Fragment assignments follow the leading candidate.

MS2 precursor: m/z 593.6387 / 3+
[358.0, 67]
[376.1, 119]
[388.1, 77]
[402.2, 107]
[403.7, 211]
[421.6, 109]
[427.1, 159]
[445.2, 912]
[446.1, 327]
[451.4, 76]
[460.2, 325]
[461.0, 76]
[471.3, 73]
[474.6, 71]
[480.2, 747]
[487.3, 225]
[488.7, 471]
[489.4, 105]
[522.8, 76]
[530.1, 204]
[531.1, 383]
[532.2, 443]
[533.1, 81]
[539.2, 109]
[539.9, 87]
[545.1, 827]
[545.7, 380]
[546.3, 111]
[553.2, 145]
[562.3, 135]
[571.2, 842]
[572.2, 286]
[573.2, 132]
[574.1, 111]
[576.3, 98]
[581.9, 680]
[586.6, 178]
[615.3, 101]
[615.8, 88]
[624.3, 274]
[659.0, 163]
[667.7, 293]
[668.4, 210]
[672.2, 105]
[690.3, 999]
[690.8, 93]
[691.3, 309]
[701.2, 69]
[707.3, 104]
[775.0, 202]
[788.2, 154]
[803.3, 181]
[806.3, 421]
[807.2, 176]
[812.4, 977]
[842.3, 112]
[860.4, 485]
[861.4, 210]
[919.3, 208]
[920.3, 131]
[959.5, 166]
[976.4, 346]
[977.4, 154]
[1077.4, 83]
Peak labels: 445.2 [y5+], 532.2 [y6+ +S], 690.3 [y8+ +TG], 803.3 [y9+ +I], 402.2 [y9++], 860.4 [y10+ +G], 487.3 [y11++ +I], 806.3 [b8+], 403.7 [b8++], 919.3 [b9+ +I], 460.2 [b9++], 976.4 [b10+ +G], 488.7 [b10++], 545.1 [b11++ +I], 624.3 [b13++ +TG], 667.7 [b14++ +S], 427.1 [y5-H2O+], 615.3 [b13-H2O++], 707.3 [b7+ or b15-H2O++], 788.2 [b17++ or b8-H2O+], 446.1 [y5+ iso1], 533.1 [y6+ iso1], 807.2 [b8+ iso1], 861.4 [y10+ iso1], 920.3 [b9+ iso1], 977.4 [b10+ iso1]
Ranking: {"PHTGQADVIGITGSPGSGK": "high"}
Modified residues: none; Calculated mass: 1777.8959 Da; Precursor mass error: -0.9 ppm; Intensity explained: 51%; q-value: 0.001; Protein: YgfD family GTPase (ygfD, Q9HRJ1); Residues: 43-61; Protein's organism: Halobacterium salinarum; Precursor neutral mass: 1777.894 Da; Residues whose order the peaks leave open: P1-V8, T12-G13, P15-K19

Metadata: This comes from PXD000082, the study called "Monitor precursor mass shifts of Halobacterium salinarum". Species listed for the study: Halobacterium salinarum and Homo sapiens. The sample: strain: NRC-1; material: gas vesicle-depleted cell lysate; medium: complex Halobacterium medium with trace metals (CM+). The digest was prepared with trypsin. MS/MS on LTQ Orbitrap, fragmentation by CID. MS2 resolution: low (0.5 m/z tolerance).